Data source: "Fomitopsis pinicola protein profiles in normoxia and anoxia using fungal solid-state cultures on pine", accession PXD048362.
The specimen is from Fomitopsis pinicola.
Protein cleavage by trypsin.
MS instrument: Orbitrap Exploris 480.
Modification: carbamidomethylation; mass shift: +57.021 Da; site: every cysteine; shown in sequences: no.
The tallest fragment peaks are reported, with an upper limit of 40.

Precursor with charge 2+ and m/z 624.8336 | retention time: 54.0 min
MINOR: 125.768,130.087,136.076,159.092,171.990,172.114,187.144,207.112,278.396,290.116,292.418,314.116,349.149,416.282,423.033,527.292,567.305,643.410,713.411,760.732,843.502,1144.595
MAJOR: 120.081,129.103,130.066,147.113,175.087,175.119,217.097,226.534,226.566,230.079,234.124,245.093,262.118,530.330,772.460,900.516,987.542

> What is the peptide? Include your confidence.
NFSGAEINGLVK
Estimated probability: 99%

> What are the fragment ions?
imm F at 120.081 | y1-H2O+ at 129.103 | y1-NH3+ at 130.087 | y1+ at 147.113 | a2+ at 234.124 | b2-NH3+ at 245.093 | b2+ at 262.118 | b3+ at 349.149 | y4+ at 416.282 | y5+ at 530.330 | y6+ at 643.410 | y7+ at 772.460 | y8+ at 843.502 | y9+ at 900.516 | y10+ at 987.542